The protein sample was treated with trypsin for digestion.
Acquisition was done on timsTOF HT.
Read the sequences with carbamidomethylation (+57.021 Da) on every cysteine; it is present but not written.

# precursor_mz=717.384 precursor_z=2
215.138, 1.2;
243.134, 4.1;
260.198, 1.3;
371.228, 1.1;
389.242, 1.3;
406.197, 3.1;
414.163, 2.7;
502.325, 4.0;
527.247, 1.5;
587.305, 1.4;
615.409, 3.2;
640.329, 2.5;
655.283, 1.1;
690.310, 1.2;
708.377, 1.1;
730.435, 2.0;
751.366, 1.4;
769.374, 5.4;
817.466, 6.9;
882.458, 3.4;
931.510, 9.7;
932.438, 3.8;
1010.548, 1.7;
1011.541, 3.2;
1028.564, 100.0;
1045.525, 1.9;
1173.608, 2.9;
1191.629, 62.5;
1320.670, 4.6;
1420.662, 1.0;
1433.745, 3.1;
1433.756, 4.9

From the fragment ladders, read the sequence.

The neutral mass of the precursor (m/z 717.384, 2+) is 1432.753 Da.

Beginning at water plus a proton (19.018), read the y ions from the C-terminus:
y2 260.198: +241.180 = a gap that may be K + L/I (this step gives no order)
y3 389.242: +129.044 = E
y4 502.325: +113.083 = L/I
y5 615.409: +113.084 = L/I
y6 730.435: +115.026 = D
y7 817.466: +87.031 = S
y8 931.510: +114.044 = N
y9 1028.564: +97.054 = P
y10 1191.629: +163.065 = Y
y11 1320.670: +129.041 = E
The last y ion falls 113.09 short of MH+, which corresponds to L/I

b ladder as read from the N-terminus, with a proton (1.007) as the base:
b2 243.134: +242.127 = a gap that may be E + L/I, or K + N (this step gives no order)
b3 406.197: +163.063 = Y
b(n) 932.438: +526.241 = an open gap
b(n) 1045.525: +113.087 = L/I
Taking water and the last b ion from MH+ leaves 370.23 = an open gap

From these steps alone: LEYPNSDLLE<241.180>. L = Leu or Ile.

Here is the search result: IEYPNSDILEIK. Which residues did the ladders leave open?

241.180: IK, 241.179 by calculation
Calculated mass 1432.745 Da; observed 1432.753 Da.

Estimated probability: 99%
Ions assigned: y9 1028.564, y10 1191.629, y8 931.510, y7 817.466, precursor 1433.756, y11 1320.670, b2 243.134, y4 502.325, b8 932.438, y9-NH3 1011.541, y5 615.409, b3 406.197, y10-H2O 1173.608, int. PNSD 414.163, int. PNSDIL 640.329, y6 730.435, b9 1045.525, y9-H2O 1010.548, int. PNSDI 527.247, y2 260.198, y3 389.242, a2 215.138, y3-H2O 371.228, precursor-H2O 2+ 708.377